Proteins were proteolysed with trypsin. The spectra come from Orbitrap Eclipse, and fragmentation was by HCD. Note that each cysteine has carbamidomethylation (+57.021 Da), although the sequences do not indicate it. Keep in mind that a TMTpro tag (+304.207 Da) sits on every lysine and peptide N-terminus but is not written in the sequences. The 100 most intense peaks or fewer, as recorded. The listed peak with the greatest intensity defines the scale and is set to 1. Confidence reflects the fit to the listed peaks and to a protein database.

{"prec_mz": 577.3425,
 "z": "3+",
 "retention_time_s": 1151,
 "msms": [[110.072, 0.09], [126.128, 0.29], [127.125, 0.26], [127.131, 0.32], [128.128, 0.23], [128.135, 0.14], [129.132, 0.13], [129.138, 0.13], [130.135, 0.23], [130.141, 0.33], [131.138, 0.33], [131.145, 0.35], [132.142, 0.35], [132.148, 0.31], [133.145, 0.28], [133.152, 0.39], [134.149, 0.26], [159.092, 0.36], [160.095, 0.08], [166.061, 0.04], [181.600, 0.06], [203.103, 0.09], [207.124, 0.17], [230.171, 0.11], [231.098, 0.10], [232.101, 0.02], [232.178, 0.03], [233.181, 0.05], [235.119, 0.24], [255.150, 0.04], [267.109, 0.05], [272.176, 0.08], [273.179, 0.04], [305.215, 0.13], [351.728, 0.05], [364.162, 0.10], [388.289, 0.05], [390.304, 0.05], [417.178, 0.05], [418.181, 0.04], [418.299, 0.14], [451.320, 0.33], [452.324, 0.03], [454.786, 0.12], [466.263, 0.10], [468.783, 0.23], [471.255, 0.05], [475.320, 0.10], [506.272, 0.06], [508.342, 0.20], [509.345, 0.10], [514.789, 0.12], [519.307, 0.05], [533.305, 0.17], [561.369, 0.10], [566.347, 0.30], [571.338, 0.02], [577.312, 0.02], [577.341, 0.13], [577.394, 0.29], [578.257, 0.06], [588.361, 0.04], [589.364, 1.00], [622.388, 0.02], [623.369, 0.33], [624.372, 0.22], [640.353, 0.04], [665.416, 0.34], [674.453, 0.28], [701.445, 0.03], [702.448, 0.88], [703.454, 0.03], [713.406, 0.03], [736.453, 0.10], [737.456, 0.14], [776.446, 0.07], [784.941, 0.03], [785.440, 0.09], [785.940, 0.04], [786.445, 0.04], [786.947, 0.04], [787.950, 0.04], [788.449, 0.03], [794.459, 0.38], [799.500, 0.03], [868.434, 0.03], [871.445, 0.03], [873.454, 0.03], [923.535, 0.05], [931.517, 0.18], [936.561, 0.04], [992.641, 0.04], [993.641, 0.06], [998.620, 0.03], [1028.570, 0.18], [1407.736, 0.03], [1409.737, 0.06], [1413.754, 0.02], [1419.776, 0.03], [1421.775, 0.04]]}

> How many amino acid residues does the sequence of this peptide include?
Length: 10 residues.

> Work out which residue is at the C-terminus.
Lysine, symbol K.

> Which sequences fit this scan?
IGNLPHEVDK (very high, 99%)

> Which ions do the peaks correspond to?
imm(H)	110.072
reporter	126.128
reporter	127.125
reporter	127.131
reporter	128.128
reporter	128.135
reporter	129.132
reporter	129.138
reporter	130.135
reporter	130.141
reporter	131.138
reporter	131.145
reporter	132.142
reporter	132.148
reporter	133.145
reporter	133.152
reporter	134.149
PH-28 internal	207.124
PH internal	235.119
HE internal	267.109
whole tag	305.215
PHE internal	364.162
a1	390.304
b1	418.299
y1	451.320
y1 isotope	452.324
y5^2+	466.263
b6^2+	468.783
b2	475.320
y6-17^2+	506.272
y6^2+	514.789
b7^2+	533.305
a3	561.369
y2	566.347
p^3+	577.341
PHEVD internal	578.257
b3	589.364
b9^2+	640.353
y3	665.416
a4	674.453
b4	702.448
b4 isotope	703.454
y4-18	776.446
y4	794.459
b5	799.500
y5	931.517
b6	936.561
y6	1028.570

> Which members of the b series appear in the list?
b1, b2, b3, b4, b5, b6, b7 and b9.

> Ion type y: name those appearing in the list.
y1, y2, y3, y4, y5 and y6.